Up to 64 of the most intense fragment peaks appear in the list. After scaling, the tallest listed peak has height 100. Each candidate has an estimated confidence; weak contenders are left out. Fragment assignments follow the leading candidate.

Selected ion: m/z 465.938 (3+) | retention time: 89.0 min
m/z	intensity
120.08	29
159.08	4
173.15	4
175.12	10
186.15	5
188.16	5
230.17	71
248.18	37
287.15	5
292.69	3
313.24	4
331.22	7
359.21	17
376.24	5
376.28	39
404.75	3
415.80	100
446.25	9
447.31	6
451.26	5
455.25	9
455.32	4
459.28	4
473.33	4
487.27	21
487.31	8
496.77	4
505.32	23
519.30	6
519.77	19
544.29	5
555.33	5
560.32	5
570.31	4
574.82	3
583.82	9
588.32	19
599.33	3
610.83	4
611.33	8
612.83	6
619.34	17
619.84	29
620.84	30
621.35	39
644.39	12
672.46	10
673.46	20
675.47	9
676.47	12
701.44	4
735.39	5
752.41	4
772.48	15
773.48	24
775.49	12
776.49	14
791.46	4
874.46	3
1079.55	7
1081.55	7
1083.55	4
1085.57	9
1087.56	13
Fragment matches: 376.28 (y1+ +K[TMT6plex]), 505.32 (y2+ +E), 331.22 (y3++ +R), 404.75 (y4++ +F), 519.30 (y6++ +QT), 359.21 (b1+ +[TMT6plex]-E), 487.27 (b2+ +Q), 588.32 (b3+ +T), 735.39 (b4+ +F), 446.25 (b5++ +R), 487.31 (y2-H2O+), 644.39 (y3-NH3+), 791.46 (y4-NH3+), 570.31 (b3-H2O+), 874.46 (b5-NH3+), 459.28 (a2+), 560.32 (a3+), 120.08 (imm(F)), 230.17 (cleaved tag)
Best hit: [TMT6plex]-EQTFREK[TMT6plex] 99%
Mods: a TMT 6/10/11-plex tag on the N-terminus and a TMT 6/10/11-plex tag on K7
Intensity explained: 34%
Cleavages seen: 6 of 6

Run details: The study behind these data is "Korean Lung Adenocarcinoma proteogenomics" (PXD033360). The sample was taken from Homo sapiens. Experimental condition: material: lung tissue; clinical group: never-smoker lung adenocarcinoma without EGFR or ALK alteration; extract: tryptic peptides, high-pH reversed-phase fraction, global proteome; fraction: 10. Cleaved with trypsin. Precursors were fragmented using HCD; instrument: Q Exactive.